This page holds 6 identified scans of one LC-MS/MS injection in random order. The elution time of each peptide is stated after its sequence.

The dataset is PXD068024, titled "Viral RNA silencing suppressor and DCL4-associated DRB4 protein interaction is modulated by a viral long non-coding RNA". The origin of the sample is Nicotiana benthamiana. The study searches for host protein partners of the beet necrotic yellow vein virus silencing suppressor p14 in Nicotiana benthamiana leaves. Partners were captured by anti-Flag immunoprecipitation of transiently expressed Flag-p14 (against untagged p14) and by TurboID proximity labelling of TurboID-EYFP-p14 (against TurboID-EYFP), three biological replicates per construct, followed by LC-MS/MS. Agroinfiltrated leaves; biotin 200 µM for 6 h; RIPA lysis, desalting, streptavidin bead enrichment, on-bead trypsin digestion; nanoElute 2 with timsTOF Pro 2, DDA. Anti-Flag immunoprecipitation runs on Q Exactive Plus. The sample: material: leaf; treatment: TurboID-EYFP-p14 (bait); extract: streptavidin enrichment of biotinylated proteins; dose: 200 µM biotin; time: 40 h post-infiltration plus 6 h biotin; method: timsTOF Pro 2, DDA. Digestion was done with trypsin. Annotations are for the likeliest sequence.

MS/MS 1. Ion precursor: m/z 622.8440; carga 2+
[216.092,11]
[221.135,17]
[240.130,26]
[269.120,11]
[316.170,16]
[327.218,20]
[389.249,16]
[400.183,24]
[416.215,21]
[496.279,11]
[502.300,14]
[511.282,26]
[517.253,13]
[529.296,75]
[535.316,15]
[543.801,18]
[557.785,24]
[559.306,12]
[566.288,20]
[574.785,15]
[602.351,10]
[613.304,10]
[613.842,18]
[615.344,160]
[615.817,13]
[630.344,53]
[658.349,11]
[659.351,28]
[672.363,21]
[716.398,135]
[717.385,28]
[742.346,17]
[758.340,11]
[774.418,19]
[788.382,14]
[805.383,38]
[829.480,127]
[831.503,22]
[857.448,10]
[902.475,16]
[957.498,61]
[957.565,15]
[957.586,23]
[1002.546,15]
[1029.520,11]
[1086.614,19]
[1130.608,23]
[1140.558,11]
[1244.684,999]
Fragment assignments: 389.25 -> y3 +LTR; 615.34 -> y5 +PE; 716.40 -> y6 +T; 829.48 -> y7 +L; 957.57 -> y8 +K; 1086.61 -> y9 +E; 543.80 -> y9^2+; 416.22 -> b4; 529.30 -> b5 +L; 630.34 -> b6 +T; 511.28 -> b5-H2O; 602.35 -> a6; 613.84 -> parent-H2O^2+; 1244.68 -> parent
Shortlist:
* SAEKLTPELTR, 0.99
RT: 12.7 min

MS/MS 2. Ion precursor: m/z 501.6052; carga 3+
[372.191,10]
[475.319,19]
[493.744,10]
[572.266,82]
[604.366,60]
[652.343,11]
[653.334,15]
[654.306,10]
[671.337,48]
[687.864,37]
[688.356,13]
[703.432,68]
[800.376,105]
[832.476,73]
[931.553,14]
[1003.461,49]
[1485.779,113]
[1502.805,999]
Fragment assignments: 475.32 -> y4; 604.37 -> y5 +E; 703.43 -> y6 +V; 832.48 -> y7 +E; 931.55 -> y8 +V; 652.34 -> y12^2+; 687.86 -> y13^2+ +A; 372.19 -> b4; 572.27 -> b6 +EA; 671.34 -> b7 +V; 800.38 -> b8 +E; 653.33 -> b7-H2O; 654.31 -> b7-NH3; 1502.81 -> parent
Shortlist:
* KAGDEAVEVEVTKK, 0.99
RT: 9.5 min

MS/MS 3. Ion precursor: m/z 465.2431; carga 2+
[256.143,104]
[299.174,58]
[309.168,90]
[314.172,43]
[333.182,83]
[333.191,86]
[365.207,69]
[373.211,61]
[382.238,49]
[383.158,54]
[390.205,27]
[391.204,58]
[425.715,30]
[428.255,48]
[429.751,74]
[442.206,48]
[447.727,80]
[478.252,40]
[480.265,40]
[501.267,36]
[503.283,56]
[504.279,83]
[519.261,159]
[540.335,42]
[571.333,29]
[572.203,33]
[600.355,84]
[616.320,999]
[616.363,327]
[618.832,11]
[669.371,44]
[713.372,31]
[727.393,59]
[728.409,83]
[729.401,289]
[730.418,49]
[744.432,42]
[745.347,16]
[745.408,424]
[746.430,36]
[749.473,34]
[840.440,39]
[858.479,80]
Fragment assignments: 333.19 -> y3 +SAR; 519.26 -> y4 +W; 616.32 -> y5 +P; 729.40 -> y6 +L; 365.21 -> y6^2+; 314.17 -> b3 +AEL; 840.44 -> y7-H2O; 442.21 -> internal PWSA
Shortlist:
* AELPWSAR, 0.95
RT: 21.7 min

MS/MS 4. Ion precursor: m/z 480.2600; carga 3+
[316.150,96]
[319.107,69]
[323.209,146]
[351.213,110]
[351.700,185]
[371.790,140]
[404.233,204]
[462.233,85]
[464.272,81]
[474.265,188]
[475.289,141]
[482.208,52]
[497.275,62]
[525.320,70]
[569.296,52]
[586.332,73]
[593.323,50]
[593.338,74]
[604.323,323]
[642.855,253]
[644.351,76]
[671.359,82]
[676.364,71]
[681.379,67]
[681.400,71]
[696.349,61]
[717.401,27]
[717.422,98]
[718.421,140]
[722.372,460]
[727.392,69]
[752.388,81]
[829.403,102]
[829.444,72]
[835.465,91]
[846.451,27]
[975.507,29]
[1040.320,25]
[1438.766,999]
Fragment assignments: 475.29 -> y4; 604.32 -> y5 +E; 717.42 -> y6 +I; 846.45 -> y7 +E; 975.51 -> y8 +E; 642.86 -> y11^2+ +PVI; 671.36 -> y12^2+ +G; 593.32 -> b6; 722.37 -> b7 +E; 835.47 -> b8 +I; 829.44 -> y7-NH3; 474.27 -> parent-H2O^3+; 681.38 -> internal PVIEEI
Shortlist:
* PGPVIEEIEAEKK, 0.99
RT: 18.7 min

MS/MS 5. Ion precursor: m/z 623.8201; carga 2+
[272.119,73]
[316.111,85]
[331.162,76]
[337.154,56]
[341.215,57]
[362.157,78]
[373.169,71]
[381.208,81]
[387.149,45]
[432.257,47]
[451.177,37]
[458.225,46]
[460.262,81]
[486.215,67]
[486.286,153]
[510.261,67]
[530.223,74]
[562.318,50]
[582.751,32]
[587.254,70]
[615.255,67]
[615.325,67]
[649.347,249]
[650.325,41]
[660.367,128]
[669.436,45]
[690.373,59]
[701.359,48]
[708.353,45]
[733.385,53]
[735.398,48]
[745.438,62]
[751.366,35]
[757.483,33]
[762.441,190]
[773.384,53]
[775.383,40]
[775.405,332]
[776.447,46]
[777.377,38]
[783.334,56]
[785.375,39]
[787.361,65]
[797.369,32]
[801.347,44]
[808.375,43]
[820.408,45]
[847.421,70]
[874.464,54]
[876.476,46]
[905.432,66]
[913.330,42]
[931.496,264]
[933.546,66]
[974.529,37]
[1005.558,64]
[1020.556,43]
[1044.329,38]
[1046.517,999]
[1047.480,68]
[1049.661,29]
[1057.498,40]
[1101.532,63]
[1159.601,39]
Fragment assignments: 432.26 -> y3 +WVK; 660.37 -> y5 +VE; 775.41 -> y6 +D; 874.46 -> y7 +V; 931.50 -> y8 +G; 1046.52 -> y9 +D; 1159.60 -> y10 +I; 373.17 -> b4; 797.37 -> b8-H2O; 387.15 -> internal DGVD; 530.22 -> internal DVEW
Shortlist:
* SIDGVDVEWVK, 0.99
RT: 30.6 min

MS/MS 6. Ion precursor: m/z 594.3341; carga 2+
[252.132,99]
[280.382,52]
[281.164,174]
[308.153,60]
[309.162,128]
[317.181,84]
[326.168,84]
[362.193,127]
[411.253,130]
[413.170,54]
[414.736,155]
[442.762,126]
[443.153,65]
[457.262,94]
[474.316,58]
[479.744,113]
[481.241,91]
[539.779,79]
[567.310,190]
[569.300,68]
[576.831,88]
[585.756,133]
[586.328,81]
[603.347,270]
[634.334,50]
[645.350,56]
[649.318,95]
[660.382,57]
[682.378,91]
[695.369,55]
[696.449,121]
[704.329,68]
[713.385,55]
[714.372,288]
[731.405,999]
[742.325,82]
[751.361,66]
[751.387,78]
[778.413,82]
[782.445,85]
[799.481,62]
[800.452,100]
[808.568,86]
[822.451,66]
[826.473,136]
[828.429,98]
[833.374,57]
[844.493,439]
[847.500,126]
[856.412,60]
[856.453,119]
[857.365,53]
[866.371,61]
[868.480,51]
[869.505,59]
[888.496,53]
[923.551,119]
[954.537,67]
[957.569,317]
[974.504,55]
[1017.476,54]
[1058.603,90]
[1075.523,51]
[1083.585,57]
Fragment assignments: 603.35 -> y5; 731.41 -> y6 +Q; 844.49 -> y7 +L; 957.57 -> y8 +L; 1058.60 -> y9 +T; 457.26 -> b4; 713.39 -> b6 +QQ; 826.47 -> b7 +L; 954.54 -> b8 +Q; 586.33 -> y5-NH3; 714.37 -> y6-NH3; 326.17 -> b3-H2O; 567.31 -> b5-H2O; 695.37 -> b6-H2O
Shortlist:
* ETLLQQLQSK, 0.99
RT: 28.5 min